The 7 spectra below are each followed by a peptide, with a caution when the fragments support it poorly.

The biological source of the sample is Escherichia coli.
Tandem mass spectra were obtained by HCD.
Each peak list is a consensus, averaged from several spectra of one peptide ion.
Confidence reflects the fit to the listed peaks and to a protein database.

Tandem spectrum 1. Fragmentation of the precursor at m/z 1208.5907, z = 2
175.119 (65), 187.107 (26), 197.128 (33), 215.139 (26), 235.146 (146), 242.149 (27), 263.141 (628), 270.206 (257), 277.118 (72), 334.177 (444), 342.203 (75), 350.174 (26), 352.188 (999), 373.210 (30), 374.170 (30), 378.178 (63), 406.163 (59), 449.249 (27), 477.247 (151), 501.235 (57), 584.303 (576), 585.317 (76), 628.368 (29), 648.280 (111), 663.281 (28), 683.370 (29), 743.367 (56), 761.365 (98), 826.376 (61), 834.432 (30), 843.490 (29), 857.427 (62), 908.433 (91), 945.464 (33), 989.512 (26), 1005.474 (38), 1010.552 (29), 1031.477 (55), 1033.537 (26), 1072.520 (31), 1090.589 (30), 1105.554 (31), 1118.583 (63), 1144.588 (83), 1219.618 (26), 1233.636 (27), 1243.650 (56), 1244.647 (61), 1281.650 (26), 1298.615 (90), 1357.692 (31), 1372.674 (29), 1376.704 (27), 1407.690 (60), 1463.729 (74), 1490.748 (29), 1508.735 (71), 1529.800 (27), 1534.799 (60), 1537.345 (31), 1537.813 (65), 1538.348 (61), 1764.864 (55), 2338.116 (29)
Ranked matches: {"EIFEELFPLPSAAEC[Carbamidomethyl]VPGGPSVA": 0.90}
Share of listed intensity explained: 25%; Cleavages seen: 8 of 22; Order taken from the database: E1-E5, P10-C15, P17-G19, P20-A23
Peak labels: 373.210 is y4, 584.303 is y7, 683.370 is y8, 1298.615 is y14, 1508.735 is y16, 648.280 is b5, 761.365 is b6, 908.433 is b7, 1005.474 is b8, 1118.583 is b9, 1490.748 is y16-H2O, 501.235 is b4-H2O, 743.367 is b6-H2O, 215.139 is a2, 1090.589 is a9, 406.163 is int FEE

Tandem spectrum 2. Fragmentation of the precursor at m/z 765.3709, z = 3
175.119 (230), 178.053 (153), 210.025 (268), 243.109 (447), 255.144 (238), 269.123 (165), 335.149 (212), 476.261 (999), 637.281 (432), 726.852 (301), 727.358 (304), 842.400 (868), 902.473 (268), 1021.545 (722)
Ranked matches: {"ERIAQEDC[Carbamidomethyl]RN[Deamidated]GFLLDGFPR": 0.90}
Share of listed intensity explained: 76%; Cleavages seen: 4 of 18; Order taken from the database: E1-D7, C8-N10, G11-D15, G16-P18
Peak labels: 175.119 is y1, 476.261 is y4, 1021.545 is y9, 726.852 is y12²⁺, 842.400 is b7, 637.281 is b10²⁺, 255.144 is y2-NH3, 269.123 is b2-NH3, 727.358 is y12²⁺ isotope

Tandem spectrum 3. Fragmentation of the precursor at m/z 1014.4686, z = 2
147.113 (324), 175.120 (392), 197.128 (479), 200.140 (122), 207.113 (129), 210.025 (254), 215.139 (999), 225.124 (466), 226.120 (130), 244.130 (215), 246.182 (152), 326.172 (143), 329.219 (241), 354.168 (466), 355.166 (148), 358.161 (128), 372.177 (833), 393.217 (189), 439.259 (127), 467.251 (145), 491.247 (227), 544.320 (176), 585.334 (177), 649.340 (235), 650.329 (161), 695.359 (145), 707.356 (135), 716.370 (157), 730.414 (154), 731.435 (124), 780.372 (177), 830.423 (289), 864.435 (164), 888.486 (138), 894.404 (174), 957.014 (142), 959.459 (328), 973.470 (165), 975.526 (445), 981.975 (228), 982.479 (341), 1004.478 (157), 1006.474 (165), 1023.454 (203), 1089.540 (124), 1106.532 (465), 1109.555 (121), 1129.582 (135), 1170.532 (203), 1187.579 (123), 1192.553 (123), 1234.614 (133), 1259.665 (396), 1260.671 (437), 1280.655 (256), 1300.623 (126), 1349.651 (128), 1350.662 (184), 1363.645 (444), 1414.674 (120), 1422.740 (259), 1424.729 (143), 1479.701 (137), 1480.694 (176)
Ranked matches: {"EIELEDKFEN[Deamidated]MGAQM[Oxidation]VK": 0.98}
Share of listed intensity explained: 39%; Cleavages seen: 9 of 16; Order taken from the database: E1-E3, L4-E5, K7-F8, E9-N10, G12-Q14
Peak labels: 147.113 is y1, 246.182 is y2, 393.217 is y3, 649.340 is y6, 780.372 is y7, 650.329 is y11²⁺, 1414.674 is y12, 372.177 is b3, 1004.478 is b8, 329.219 is y3-CH4SO, 585.334 is y6-CH4SO, 716.370 is y7-CH4SO, 1479.701 is y13-CH4SO, 225.124 is b2-H2O, 354.168 is b3-H2O, 467.251 is b4-H2O, 215.139 is a2, 982.479 is prec-CH4SO²⁺, 358.161 is int LED, 355.166 is b3-H2O isotope, 1480.694 is y13-CH4SO isotope

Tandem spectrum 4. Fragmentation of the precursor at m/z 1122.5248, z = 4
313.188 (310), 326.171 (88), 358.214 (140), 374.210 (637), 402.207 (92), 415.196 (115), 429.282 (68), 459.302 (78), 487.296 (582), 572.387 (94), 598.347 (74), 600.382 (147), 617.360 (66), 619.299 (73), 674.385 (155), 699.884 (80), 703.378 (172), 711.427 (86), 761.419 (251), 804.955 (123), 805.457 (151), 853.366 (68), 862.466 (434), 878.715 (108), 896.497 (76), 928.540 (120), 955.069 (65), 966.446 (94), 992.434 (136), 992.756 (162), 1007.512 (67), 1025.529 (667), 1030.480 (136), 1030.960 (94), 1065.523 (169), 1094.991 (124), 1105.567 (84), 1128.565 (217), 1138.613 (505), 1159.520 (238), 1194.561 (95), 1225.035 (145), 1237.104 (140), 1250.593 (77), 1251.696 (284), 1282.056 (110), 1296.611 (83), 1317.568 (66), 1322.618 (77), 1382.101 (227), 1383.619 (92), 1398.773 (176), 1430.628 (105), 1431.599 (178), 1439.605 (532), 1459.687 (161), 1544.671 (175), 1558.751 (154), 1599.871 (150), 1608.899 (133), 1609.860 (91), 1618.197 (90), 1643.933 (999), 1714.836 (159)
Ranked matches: {"DLWWHDLVEQASDQHQAEEMN[Deamidated]AEDPLFILYTSGSTGKPK": 0.99}
Share of listed intensity explained: 49%; Cleavages seen: 22 of 38; Order taken from the database: D1-W3, W4-H5, A11-A17, N21-D24, S34-T35, G36-K39
Peak labels: 429.282 is y4, 617.360 is y6, 674.385 is y7, 761.419 is y8, 862.466 is y9, 1025.529 is y10, 1138.613 is y11, 1251.696 is y12, 1398.773 is y13, 699.884 is y13²⁺, 1608.899 is y15, 804.955 is y15²⁺, 1250.593 is y34³⁺, 415.196 is b3, 853.366 is b6, 966.446 is b7, 1065.523 is b8, 1194.561 is b9, 1322.618 is b10, 1030.480 is b17²⁺, 1094.991 is b18²⁺, 1159.520 is b19²⁺, 1225.035 is b20²⁺, 992.756 is b25³⁺, 1007.512 is y10-H2O, 1431.599 is b24-NH3²⁺, 326.171 is int DPL, 358.214 is int PLF, 374.210 is int STGK, 805.457 is y15²⁺ isotope

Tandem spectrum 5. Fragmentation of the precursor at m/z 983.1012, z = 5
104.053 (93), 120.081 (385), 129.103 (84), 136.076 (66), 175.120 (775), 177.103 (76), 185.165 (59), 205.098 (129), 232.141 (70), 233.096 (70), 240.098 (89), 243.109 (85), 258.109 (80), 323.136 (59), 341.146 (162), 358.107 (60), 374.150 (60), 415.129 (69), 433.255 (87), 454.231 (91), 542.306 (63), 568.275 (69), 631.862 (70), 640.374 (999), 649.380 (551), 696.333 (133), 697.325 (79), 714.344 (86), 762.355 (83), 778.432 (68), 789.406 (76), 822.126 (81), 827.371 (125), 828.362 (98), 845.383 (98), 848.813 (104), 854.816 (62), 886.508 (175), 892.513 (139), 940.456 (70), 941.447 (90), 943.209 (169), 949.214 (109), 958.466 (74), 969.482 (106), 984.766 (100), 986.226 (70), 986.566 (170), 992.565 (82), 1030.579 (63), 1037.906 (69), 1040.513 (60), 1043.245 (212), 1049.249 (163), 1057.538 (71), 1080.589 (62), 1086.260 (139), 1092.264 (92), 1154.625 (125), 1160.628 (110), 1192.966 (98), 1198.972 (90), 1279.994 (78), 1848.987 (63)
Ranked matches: {"EQTLNQMLVEMDGFEGN[Deamidated]EGIIVIAATNRPDVLDPALLRPGRFDR": 0.45, "EQTLNQMLVEMDGFEGNEGIIVIAATN[Deamidated]RPDVLDPALLRPGRFDR": 0.45}
Positional isomers that this scan does not fully resolve.
Peak labels for the leading candidate: 175.120 is y1, 649.380 is y11²⁺, 433.255 is y11³⁺, 854.816 is y23³⁺, 892.513 is y24³⁺, 949.214 is y26³⁺, 1030.579 is y28³⁺, 1160.628 is y32³⁺, 1198.972 is y33³⁺, 258.109 is b2, 714.344 is b6, 845.383 is b7, 958.466 is b8, 1057.538 is b9, 640.374 is y11-H2O²⁺, 240.098 is b2-H2O, 341.146 is b3-H2O, 454.231 is b4-H2O, 568.275 is b5-H2O, 696.333 is b6-H2O, 827.371 is b7-H2O, 828.362 is b7-NH3, 940.456 is b8-H2O, 941.447 is b8-NH3, 1040.513 is b9-NH3, 177.103 is int GF-CO, 205.098 is int GF, 243.109 is int NQ, 374.150 is int NQM, 104.053 is immonium M, 120.081 is immonium F, 697.325 is b6-H2O isotope

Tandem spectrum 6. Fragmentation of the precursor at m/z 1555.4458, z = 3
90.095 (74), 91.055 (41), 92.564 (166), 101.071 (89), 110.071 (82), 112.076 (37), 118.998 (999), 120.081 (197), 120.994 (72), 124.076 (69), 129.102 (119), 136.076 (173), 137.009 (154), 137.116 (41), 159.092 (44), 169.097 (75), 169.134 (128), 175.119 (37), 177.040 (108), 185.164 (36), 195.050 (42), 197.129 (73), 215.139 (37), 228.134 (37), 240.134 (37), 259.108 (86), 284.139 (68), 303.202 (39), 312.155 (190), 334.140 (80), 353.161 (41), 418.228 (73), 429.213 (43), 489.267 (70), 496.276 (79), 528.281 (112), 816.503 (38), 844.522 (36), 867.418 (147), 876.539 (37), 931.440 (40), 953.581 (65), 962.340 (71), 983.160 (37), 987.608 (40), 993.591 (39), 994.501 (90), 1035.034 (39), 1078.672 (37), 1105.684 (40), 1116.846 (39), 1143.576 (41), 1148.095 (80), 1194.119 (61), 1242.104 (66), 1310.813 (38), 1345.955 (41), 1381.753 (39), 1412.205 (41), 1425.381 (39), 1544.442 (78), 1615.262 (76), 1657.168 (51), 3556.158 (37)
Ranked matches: {"EFGLVYLEGQQPWSLPVDIALPCATQN[Deamidated]ELDVDAAHQLIAN[Deamidated]GVK": 0.60, "none of these": 0.40}
Peak labels: 303.202 is y3, 418.228 is y4, 489.267 is y5, 334.140 is b3, 129.102 is y1-H2O, 259.108 is b2-H2O, 429.213 is b4-H2O, 528.281 is b5-H2O, 101.071 is immonium Q, 110.071 is immonium H, 120.081 is immonium F, 136.076 is immonium Y, 159.092 is immonium W

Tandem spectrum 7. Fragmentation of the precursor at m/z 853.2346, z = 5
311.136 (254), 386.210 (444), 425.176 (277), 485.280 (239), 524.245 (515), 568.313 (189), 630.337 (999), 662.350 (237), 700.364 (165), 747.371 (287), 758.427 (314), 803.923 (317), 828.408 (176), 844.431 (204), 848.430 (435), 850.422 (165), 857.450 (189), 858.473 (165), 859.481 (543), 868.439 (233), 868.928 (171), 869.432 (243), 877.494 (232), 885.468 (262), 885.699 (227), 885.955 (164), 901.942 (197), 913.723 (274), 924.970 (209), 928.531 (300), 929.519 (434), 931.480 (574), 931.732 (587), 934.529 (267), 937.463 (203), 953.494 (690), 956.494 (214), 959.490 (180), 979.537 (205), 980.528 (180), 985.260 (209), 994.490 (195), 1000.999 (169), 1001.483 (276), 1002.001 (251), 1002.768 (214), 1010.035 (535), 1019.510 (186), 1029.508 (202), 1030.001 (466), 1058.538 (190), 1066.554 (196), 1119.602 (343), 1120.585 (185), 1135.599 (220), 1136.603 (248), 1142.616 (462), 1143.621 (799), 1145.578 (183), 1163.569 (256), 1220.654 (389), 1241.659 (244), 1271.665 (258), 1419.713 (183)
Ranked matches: {"E[Glu->pyro-Glu]QANVALM[Oxidation]FLTGRDN[Deamidated]EVDKILGLEIGADDYITKPFNPR": 0.85, "none of these": 0.15}
Share of listed intensity explained: 38%; Cleavages seen: 16 of 37; Order taken from the database: E1-A3, A6-M8, F9-K19, G26-D29, Y30-I31, P34-F35, N36-R38
Peak labels: 386.210 is y3, 630.337 is y5, 758.427 is y6, 859.481 is y7, 1135.599 is y9, 568.313 is y9²⁺, 747.371 is y13²⁺, 803.923 is y14²⁺, 868.439 is y15²⁺, 924.970 is y16²⁺, 953.494 is y17²⁺, 1010.035 is y18²⁺, 1066.554 is y19²⁺, 1136.603 is y30³⁺, 311.136 is b3, 425.176 is b4, 524.245 is b5, 1419.713 is y12-NH3, 1000.999 is y18-H2O²⁺, 868.928 is y15²⁺ isotope, 869.432 is y15²⁺ 2nd isotope